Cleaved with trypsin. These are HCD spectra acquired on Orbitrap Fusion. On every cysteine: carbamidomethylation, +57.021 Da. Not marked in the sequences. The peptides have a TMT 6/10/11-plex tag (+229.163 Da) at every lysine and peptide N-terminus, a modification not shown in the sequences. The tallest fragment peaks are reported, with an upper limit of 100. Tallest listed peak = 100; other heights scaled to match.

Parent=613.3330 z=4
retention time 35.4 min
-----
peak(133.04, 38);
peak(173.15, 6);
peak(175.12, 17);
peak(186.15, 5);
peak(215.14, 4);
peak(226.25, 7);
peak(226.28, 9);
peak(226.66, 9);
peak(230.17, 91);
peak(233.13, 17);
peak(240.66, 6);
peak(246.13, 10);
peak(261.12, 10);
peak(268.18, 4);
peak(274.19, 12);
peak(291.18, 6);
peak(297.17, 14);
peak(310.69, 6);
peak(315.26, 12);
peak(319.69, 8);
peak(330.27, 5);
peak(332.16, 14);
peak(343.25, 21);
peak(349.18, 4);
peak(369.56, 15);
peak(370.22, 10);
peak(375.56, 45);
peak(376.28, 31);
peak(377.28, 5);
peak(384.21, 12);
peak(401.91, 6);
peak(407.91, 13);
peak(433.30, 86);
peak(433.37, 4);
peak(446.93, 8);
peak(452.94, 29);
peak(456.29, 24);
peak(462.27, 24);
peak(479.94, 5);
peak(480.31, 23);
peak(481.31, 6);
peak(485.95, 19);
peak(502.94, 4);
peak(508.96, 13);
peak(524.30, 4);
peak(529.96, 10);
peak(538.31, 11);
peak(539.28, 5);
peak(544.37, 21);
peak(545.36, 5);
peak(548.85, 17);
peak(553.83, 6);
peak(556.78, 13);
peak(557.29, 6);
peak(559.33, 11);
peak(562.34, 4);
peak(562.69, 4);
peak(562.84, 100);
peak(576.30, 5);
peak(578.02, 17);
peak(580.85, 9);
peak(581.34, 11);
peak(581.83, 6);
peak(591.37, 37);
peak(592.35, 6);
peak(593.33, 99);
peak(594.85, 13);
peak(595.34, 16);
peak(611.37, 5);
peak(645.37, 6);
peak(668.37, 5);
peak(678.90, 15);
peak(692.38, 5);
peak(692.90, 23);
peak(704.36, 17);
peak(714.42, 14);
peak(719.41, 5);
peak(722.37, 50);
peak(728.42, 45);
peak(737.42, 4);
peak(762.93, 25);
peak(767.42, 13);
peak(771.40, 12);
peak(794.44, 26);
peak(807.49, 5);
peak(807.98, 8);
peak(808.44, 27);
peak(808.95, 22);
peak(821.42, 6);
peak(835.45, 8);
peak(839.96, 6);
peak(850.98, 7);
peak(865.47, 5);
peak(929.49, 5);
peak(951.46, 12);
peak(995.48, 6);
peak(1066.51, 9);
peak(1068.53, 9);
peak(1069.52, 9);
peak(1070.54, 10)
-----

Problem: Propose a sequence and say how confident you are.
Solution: IHTGEKPYACLECGK (confidence 0.99)

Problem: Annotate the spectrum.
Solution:
mz,ion
133.04,imm. C(cam)
230.17,cleaved tag
233.13,internal PY-CO
240.66,b2(2+)
261.12,internal PY
291.18,b3(2+)
297.17,y3(2+)
310.69,b4-H2O(2+)
315.26,a1
319.69,b4(2+)
332.16,internal PYA
343.25,b1
375.56,b6(3+)
376.28,y1
384.21,b5(2+)
407.91,b7(3+)
433.30,y2
462.27,b8(3+)
480.31,b2
485.95,b9(3+)
539.28,b10(3+)
553.83,b6-H2O(2+)
562.84,b6(2+)
576.30,y3-NH3
593.33,y3
611.37,b7(2+)
645.37,internal TGEK
692.90,b8(2+)
704.36,y4-H2O
719.41,b9-H2O(2+)
722.37,y4
728.42,b9(2+)
767.42,b5
808.44,b10(2+)
835.45,y5
929.49,b12(2+)
995.48,y6
1066.51,y7

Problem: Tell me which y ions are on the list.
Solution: y1, y2, y3, y4, y5, y6 and y7.

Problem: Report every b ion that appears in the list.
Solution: b1, b2, b3, b4, b5, b6, b7, b8, b9, b10 and b12.

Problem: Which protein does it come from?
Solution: Zinc finger protein 787 (ZNF787, Q6DD87), residues 115 to 129.